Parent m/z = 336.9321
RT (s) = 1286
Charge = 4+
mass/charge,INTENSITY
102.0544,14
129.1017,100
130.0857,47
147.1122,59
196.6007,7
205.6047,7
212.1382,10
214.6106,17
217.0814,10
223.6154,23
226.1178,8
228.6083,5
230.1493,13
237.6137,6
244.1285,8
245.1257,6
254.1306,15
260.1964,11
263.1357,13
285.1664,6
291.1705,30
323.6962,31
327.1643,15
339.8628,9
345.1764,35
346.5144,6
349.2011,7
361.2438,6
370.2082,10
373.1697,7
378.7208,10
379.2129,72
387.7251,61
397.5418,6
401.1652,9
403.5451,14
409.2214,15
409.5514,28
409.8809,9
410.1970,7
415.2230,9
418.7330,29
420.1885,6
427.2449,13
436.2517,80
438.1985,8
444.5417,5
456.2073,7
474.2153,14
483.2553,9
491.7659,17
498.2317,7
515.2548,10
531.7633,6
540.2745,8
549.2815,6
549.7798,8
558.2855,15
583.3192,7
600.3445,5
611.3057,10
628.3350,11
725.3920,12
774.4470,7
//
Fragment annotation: y1 at 147.11 | y2 at 260.20 | y3 at 361.24 | y5^2 at 323.70 | y6 at 774.45 | y6^2 at 387.73 | y7^2 at 436.25 | y7^3 at 291.17 | y9^2 at 558.29 | y10^3 at 415.22 | b2 at 230.15 | b3 at 345.18 | b4 at 474.22 | b4^2 at 237.61 | y1-H2O at 129.10 | y1-NH3 at 130.09 | y6-H2O^2 at 378.72 | y6-NH3^2 at 379.21 | y7-H2O^2 at 427.24 | y8-H2O^2 at 491.77 | y9-H2O^2 at 549.28 | b2-H2O at 212.14 | b3-H2O at 327.16 | b4-H2O at 456.21 | b4-H2O^2 at 228.61 | internal-PQ at 226.12 | internal-KD at 244.13 | internal-QR at 285.17 | internal-KDE at 373.17 | internal-QRET at 515.25 | internal-PQRETL at 725.39 | imm. E at 102.05 | y9-H2O^2+i at 549.78
Peptide matches:
1. TKDEPQRETLK, probability 99%
Elemental formula: C56H97N17O21; Calculated monoisotopic mass: 1343.7045 Da; Precursor error: -3.9 ppm; Observed mass: 1343.699 Da

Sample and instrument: The sample originates from Homo sapiens. Digestion was done with trypsin. Fragmentation was done with HCD.